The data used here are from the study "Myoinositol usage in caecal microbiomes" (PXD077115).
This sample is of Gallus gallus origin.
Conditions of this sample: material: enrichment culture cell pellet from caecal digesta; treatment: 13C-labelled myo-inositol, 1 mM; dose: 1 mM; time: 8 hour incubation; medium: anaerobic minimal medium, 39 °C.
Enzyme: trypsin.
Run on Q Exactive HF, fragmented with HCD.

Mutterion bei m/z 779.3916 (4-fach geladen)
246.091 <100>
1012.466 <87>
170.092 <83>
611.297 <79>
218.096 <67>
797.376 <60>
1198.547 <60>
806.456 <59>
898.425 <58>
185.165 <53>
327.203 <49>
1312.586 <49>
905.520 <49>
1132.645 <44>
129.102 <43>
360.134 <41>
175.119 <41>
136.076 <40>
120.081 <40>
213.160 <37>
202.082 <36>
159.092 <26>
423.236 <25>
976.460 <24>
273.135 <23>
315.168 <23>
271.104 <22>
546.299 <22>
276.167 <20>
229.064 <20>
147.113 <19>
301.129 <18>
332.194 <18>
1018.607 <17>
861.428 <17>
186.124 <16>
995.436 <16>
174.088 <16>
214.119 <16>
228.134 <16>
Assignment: NSIIGDEYRWPHVVPYVLDDSLDVNAK (probable, 90%)
Mods: none; Chemical formula: C141H212N36O44; Calculated mass: 3113.5458 Da; Error: -2.7 ppm; Matched intensity: 17%; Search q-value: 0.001; From protein: Metalloendopeptidase (MEP1B, A0A8V0XBQ7); Position in protein: 64-90; Order taken from the database: N1-S2, I4-L18, D20-V24, N25-A26
Matched peaks:
147.113	y1
332.194	y3
861.428	y8
976.460	y9
202.082	b2
315.168	b3
129.102	y1-H2O
174.088	a2
136.076	Imm-Y
159.092	Imm-W
Probably co-isolated: NMNWNTWGMFTR (2+, m/z 779.34): y1 175.119, b2 246.091, y2 276.167, b3 360.134, y3 423.236, y5 611.297, y6 797.376, y7 898.425, y8 1012.466, y9 1198.547, y10 1312.586